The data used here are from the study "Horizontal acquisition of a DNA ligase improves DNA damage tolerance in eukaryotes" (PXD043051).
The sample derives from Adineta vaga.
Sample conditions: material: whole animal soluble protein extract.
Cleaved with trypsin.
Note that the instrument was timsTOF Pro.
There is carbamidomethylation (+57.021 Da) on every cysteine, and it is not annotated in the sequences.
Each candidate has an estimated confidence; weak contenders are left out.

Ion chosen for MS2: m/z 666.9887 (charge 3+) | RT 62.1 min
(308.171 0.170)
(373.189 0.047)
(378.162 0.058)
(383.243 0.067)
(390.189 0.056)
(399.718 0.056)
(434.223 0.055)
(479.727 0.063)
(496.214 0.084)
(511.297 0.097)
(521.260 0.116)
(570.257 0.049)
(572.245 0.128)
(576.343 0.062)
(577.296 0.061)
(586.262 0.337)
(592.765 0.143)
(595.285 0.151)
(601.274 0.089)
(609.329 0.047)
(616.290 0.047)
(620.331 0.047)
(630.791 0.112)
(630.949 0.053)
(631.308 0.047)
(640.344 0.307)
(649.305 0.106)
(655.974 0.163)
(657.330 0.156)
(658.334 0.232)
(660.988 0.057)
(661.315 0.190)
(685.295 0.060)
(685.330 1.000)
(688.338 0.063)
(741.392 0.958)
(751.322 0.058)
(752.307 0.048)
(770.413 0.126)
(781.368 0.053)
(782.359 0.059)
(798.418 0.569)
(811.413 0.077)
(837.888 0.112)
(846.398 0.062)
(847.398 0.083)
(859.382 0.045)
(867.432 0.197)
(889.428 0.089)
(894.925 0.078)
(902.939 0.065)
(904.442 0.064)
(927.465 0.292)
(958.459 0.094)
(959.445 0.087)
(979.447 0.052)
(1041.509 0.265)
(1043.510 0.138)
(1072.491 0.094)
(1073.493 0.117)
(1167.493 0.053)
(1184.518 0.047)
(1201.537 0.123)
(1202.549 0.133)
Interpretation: GHIYDVLCNWTEQHVK - 75%
Precursor neutral mass: 1997.944 Da
Fragment annotation:
m/z 308.171: b_3
m/z 373.189: int VLC
m/z 383.243: y_3
m/z 399.718: b_7(2+)
m/z 479.727: b_8(2+)
m/z 496.214: int TEQH
m/z 511.297: y_4
m/z 521.260: y_8(2+)
m/z 586.262: b_5
m/z 592.765: y_9-NH3(2+)
m/z 601.274: y_9(2+)
m/z 640.344: y_5
m/z 649.305: y_10-NH3(2+)
m/z 660.988: p-H2O(3+)
m/z 661.315: p-NH3(3+)
m/z 685.330: b_6
m/z 741.392: y_6
m/z 798.418: b_7
m/z 837.888: y_13-NH3(2+)
m/z 846.398: y_13(2+)
m/z 902.939: y_14(2+)
m/z 927.465: y_7
m/z 958.459: b_8
m/z 1041.509: y_8
m/z 1072.491: b_9
m/z 1073.493: b_9 13C
m/z 1184.518: y_9-NH3
m/z 1201.537: y_9
m/z 1202.549: y_9 13C